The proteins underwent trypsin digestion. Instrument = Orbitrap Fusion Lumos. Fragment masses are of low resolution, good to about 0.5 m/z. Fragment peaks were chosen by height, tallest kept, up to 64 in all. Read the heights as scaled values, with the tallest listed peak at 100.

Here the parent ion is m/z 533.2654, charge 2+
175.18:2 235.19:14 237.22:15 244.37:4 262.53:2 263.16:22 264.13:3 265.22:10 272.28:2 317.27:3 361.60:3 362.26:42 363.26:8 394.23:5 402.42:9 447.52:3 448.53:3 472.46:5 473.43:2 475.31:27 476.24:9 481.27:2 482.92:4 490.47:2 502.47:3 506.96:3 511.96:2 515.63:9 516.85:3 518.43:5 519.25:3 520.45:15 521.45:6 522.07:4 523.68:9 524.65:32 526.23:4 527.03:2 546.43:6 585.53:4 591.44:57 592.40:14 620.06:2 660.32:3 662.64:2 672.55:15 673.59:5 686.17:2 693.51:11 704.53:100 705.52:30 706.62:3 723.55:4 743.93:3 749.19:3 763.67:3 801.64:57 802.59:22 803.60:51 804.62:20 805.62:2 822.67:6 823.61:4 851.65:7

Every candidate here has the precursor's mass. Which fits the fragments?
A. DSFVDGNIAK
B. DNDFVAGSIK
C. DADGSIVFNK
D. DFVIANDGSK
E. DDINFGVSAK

D; DFVIANDGSK. Ion types: b and y; matched: 2 for A, 4 for B, 4 for C, 10 for D and 3 for E.

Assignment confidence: good
Ions assigned:
mz,ion
704.53,y7
591.44,y6
803.60,y8
362.26,b3
524.65,precursor-H2O++
705.52,y7 13C
475.31,b4
263.16,b2
804.62,y8 13C
520.45,y5
592.40,y6 13C
235.19,a2
402.42,y8++
476.24,b4 13C
363.26,b3 13C
521.45,y5 13C
546.43,b5
447.52,a4
502.47,y5-H2O